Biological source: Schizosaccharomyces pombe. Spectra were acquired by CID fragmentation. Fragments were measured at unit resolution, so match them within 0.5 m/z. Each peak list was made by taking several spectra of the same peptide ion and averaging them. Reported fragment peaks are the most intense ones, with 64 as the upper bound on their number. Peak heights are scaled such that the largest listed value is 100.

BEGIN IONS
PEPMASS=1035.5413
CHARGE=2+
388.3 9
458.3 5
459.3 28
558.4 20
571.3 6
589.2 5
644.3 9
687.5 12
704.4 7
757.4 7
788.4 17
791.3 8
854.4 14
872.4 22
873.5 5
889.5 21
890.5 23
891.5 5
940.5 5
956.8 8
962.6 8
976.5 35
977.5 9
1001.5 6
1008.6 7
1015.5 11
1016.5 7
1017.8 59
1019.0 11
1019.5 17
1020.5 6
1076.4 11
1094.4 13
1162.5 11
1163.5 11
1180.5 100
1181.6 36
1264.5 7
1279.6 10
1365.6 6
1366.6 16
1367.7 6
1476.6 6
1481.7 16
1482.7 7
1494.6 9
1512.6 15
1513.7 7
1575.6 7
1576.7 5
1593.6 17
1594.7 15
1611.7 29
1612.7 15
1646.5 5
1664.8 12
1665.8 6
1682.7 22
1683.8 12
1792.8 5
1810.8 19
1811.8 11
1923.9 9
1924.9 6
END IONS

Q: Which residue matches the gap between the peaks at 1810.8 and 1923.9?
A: The gap comes to 113.1. The residue that fits is leucine or isoleucine (L/I), residue mass 113.1.

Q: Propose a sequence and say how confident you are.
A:
- SAFGLLDSVFGSTTEVAQLK, 99%

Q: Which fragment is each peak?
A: 388.3 is y3+ | 458.3 is b5-H2O+ | 459.3 is y4+ | 558.4 is y5+ | 571.3 is b6-H2O+ | 589.2 is b6+ | 687.5 is y6+ | 704.4 is b7+ | 788.4 is y7+ | 791.3 is b8+ | 854.4 is y16++ | 872.4 is b9-H2O+ or y8-NH3+ | 889.5 is y8+ | 890.5 is b9+ | 891.5 is b9+ 13C | 956.8 is y18++ | 976.5 is y9+ | 977.5 is y9+ 13C | 1015.5 is y10-H2O+ | 1019.5 is b10-H2O+ | 1020.5 is b10-H2O+ 13C | 1076.4 is b11-H2O+ | 1094.4 is b11+ | 1162.5 is y11-H2O+ | 1180.5 is y11+ | 1264.5 is b13-H2O+ | 1279.6 is y12+ | 1365.6 is b14-H2O+ | 1366.6 is y13+ | 1367.7 is y13+ 13C | 1481.7 is y14+ | 1482.7 is y14+ 13C | 1494.6 is b15-H2O+ | 1512.6 is b15+ | 1513.7 is b15+ 13C | 1593.6 is b16-H2O+ | 1611.7 is b16+ | 1612.7 is b16+ 13C | 1664.8 is b17-H2O+ | 1665.8 is b17-H2O+ 13C | 1682.7 is b17+ | 1683.8 is b17+ 13C | 1792.8 is b18-H2O+ | 1810.8 is b18+ | 1811.8 is b18+ 13C | 1923.9 is b19+ | 1924.9 is b19+ 13C

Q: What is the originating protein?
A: Large ribosomal subunit protein uL4B (rpl401, Q9P784), residues 255 to 274.

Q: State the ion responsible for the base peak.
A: What appears at m/z 1180.5 is y11+, namely the last 11 residues (FGSTTEVAQLK), charge 1+.

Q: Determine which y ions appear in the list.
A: y3, y4, y5, y6, y7, y8, y9, y11, y12, y13, y14, y16 and y18.